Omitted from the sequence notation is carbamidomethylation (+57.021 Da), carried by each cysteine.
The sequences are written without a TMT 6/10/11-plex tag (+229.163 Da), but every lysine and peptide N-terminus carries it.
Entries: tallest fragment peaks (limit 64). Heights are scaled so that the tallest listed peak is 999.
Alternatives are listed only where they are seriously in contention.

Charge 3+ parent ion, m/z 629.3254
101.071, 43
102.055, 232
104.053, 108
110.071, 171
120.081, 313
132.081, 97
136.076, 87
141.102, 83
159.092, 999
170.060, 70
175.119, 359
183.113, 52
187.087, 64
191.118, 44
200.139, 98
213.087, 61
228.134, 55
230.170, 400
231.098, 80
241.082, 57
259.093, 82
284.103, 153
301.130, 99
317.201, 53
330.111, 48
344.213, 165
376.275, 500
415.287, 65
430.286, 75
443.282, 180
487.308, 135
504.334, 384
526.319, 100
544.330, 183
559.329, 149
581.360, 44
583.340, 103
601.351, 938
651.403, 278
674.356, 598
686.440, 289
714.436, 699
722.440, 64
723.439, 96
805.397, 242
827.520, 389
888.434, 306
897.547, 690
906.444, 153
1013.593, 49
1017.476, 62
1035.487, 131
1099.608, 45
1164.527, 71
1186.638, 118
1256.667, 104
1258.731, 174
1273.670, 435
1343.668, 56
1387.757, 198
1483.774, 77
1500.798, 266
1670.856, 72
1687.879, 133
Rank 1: SIEDMTEEAFQK
How sure: very strong, 99%
Modifications: only the fixed ones
Formula: C76[13C]8H134N16[15N]2O28S
Backbone bonds with an ion: 11 of 11
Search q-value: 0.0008
Assignments:
101.071, 43 <Imm-Q>
102.055, 232 <Imm-E>
104.053, 108 <Imm-M>
110.071, 171 <unassigned>
120.081, 313 <Imm-F>
132.081, 97 <unassigned>
136.076, 87 <unassigned>
141.102, 83 <unassigned>
159.092, 999 <unassigned>
170.060, 70 <unassigned>
175.119, 359 <unassigned>
183.113, 52 <unassigned>
187.087, 64 <unassigned>
191.118, 44 <unassigned>
200.139, 98 <unassigned>
213.087, 61 <unassigned>
228.134, 55 <unassigned>
230.170, 400 <tag ion>
231.098, 80 <unassigned>
241.082, 57 <unassigned>
259.093, 82 <unassigned>
284.103, 153 <unassigned>
301.130, 99 <unassigned>
317.201, 53 <b1>
330.111, 48 <unassigned>
344.213, 165 <unassigned>
376.275, 500 <y1>
415.287, 65 <unassigned>
430.286, 75 <b2>
443.282, 180 <unassigned>
487.308, 135 <y2-NH3>
504.334, 384 <y2>
526.319, 100 <unassigned>
544.330, 183 <unassigned>
559.329, 149 <b3>
581.360, 44 <unassigned>
583.340, 103 <unassigned>
601.351, 938 <unassigned>
651.403, 278 <y3>
674.356, 598 <b4>
686.440, 289 <unassigned>
714.436, 699 <unassigned>
722.440, 64 <y4>
723.439, 96 <unassigned>
805.397, 242 <b5>
827.520, 389 <unassigned>
888.434, 306 <b6-H2O>
897.547, 690 <unassigned>
906.444, 153 <b6>
1013.593, 49 <unassigned>
1017.476, 62 <b7-H2O>
1035.487, 131 <b7>
1099.608, 45 <unassigned>
1164.527, 71 <b8>
1186.638, 118 <unassigned>
1256.667, 104 <unassigned>
1258.731, 174 <unassigned>
1273.670, 435 <unassigned>
1343.668, 56 <unassigned>
1387.757, 198 <unassigned>
1483.774, 77 <unassigned>
1500.798, 266 <unassigned>
1670.856, 72 <unassigned>
1687.879, 133 <unassigned>

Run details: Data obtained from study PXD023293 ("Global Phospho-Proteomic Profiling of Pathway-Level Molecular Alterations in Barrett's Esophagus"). The sample was obtained from Homo sapiens. Sample conditions: material: esophageal biopsy; multiplexed: Barrett's esophagus, paired adjacent normal and non-Barrett's control biopsies. Peptides were generated by digestion with trypsin. Acquired on Q Exactive HF-X. Multiply charged fragments may be listed at their singly charged m/z, since the data were charge-deconvoluted.